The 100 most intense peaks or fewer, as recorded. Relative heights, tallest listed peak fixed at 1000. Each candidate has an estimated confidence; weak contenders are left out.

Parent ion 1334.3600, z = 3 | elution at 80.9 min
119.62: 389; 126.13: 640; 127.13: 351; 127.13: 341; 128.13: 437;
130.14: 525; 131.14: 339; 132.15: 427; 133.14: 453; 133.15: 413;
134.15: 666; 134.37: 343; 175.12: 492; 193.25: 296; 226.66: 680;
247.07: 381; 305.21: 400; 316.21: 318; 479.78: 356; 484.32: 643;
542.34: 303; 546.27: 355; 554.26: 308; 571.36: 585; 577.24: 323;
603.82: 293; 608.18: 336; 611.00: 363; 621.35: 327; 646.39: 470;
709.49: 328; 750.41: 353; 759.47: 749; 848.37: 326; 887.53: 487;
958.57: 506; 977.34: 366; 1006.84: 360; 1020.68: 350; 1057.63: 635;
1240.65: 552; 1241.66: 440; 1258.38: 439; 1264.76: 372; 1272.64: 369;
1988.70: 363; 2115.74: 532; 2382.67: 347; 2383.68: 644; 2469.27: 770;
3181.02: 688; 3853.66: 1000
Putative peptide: (+304.21)-AQAALQAVNSVQSGNLALAASAAAVDAGMAM(+15.99)AGQSPVLR (0.35); else (+304.21)-AQAALQAVNSVQSGNLALAASAAAVDAGM(+15.99)AMAGQSPVLR (0.25)
Observed mass: 4000.058 Da
Fragment matches for the first candidate:
  175.12 y1 +R
  484.32 y4 +PVL
  571.36 y5 +S
  646.39 b4
  759.47 b5 +L
  887.53 b6 +Q
  958.57 b7 +A
  1057.63 b8 +V
  1240.65 y13-CH4SO
  305.21 whole tag
  126.13 reporter ion
  127.13 reporter ion
  127.13 reporter ion
  128.13 reporter ion
  130.14 reporter ion
  131.14 reporter ion
  132.15 reporter ion
  133.14 reporter ion
  133.15 reporter ion
  134.15 reporter ion
  1241.66 y13-CH4SO iso1

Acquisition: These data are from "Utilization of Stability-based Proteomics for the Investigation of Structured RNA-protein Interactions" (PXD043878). Taxonomy: Homo sapiens. The proteins underwent trypsin digestion. Mass spectrometer Orbitrap Exploris 480, fragmentation HCD.